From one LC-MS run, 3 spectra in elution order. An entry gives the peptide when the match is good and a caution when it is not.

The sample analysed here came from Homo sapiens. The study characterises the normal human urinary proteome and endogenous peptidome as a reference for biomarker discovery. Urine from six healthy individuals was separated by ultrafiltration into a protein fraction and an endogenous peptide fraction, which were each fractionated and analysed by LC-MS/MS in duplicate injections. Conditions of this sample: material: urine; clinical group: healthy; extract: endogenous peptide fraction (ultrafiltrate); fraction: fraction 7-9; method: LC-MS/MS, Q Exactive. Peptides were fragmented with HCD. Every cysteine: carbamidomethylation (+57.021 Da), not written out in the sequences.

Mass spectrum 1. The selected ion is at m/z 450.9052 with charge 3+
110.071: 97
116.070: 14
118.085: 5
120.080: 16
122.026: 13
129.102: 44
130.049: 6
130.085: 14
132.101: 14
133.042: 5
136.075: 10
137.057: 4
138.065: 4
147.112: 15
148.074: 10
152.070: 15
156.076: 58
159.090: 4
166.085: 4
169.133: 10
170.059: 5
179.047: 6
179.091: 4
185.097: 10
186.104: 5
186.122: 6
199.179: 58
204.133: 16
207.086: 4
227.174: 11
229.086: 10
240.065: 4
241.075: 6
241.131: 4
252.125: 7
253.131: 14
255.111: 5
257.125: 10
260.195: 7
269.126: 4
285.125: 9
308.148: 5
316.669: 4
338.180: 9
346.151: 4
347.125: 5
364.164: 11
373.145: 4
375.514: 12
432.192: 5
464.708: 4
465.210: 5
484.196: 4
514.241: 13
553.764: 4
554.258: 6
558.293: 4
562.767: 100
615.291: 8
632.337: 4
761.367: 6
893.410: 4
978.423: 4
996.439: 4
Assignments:
147.112 y_1 +K
204.133 y_2 +G
364.164 y_3 +C
465.210 y_4 +T
464.708 y_7++ +RCF
514.241 y_8++ +V
562.767 y_9++ +P
375.514 y_9+++
227.174 b_2 +II
129.102 y_1-H2O
130.085 y_1-NH3
186.122 y_2-H2O
346.151 y_3-H2O
553.764 y_9-H2O++
554.258 y_9-NH3++
199.179 a_2
761.367 PVRCFT internal
120.080 imm. F
133.042 imm. C(cam)
Potential peptides:
1. IIPVRCFTCGK 99%
Calculated monoisotopic mass: 1349.6948 Da
Cleavages seen: 7 of 10
Protein match: DNA-directed RNA polymerases I, II, and III subunit RPABC5 (POLR2L, P62875)
Location: 2-12
Measured neutral mass: 1349.694 Da

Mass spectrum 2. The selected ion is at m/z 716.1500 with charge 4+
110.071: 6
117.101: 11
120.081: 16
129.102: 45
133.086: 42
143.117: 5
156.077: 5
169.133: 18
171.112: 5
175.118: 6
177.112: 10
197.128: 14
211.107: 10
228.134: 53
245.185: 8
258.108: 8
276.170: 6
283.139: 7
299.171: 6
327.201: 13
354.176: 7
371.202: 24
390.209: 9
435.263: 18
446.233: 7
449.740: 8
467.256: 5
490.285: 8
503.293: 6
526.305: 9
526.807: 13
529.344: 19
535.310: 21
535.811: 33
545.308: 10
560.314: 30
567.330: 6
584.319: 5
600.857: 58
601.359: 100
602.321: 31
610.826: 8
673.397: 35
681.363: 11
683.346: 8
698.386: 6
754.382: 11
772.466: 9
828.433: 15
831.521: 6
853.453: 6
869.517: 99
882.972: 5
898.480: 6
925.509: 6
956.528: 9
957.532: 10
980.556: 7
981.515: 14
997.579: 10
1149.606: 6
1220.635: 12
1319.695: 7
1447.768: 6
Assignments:
175.118 y_1 +R
390.209 y_3 +SQ
503.293 y_4 +I
560.314 y_5 +G
673.397 y_6 +I
772.466 y_7 +V
869.517 y_8 +P
435.263 y_8++
997.579 y_9 +Q
925.509 y_18++
228.134 b_2 +VQ
327.201 b_3 +V
545.308 b_5 +FA
898.480 b_9
882.972 b_18++
980.556 y_9-NH3
490.285 y_9-H2O++
211.107 b_2-NH3
283.139 PAN internal
299.171 NAL internal
354.176 APAN internal
120.081 imm. F
Potential peptides:
1. VQVFAPANALPARSEAAAVQPVIGISQR picked at isotope +1 90%
Calculated monoisotopic mass: 2859.5719 Da
Cleavages seen: 14 of 27
Protein match: Phosphoinositide-3-kinase-interacting protein 1 (PIK3IP1, Q96FE7)
Location: 128-155
Measured neutral mass: 2860.571 Da (M+1 peak)

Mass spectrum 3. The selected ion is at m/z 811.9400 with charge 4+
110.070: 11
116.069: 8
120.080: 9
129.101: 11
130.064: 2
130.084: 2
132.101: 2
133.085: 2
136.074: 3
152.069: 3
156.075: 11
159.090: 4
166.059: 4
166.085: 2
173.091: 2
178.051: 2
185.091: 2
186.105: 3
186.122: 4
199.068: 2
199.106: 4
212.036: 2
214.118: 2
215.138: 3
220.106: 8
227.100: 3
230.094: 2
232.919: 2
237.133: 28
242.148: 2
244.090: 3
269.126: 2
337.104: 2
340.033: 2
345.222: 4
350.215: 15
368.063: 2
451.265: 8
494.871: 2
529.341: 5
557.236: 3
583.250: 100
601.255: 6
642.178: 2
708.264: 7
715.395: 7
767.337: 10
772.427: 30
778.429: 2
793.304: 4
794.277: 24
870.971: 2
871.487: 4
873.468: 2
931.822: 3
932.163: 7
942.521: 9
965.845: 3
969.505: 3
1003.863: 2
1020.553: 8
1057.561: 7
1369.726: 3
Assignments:
132.101 y_1 +L
345.222 y_3 +GR
529.341 y_5 +AL
715.395 y_7 +GE
772.427 y_8 +G
871.487 y_9 +V
942.521 y_10 +A
1057.561 y_11 +D
1369.726 y_14 +VNV
870.971 y_17++ +WGK
1020.553 y_20++ +N[Deamidated]AL
932.163 y_27+++
965.845 y_28+++ +T
237.133 b_2 +VH
350.215 b_3 +L
451.265 b_4 +T
214.118 VGG internal
242.148 ALG internal
244.090 GGE internal
110.070 imm. H
159.090 imm. W
Potential peptides:
1. VHLTPEEKTAVN[Deamidated]ALWGKVNVDAVGGEALGRL 80%
2. VHLTPEEKTAVNALWGKVN[Deamidated]VDAVGGEALGRL 5%
Protein match: Hemoglobin subunit delta (HBD, P02042)
Location: 2-32
Measured neutral mass: 3243.731 Da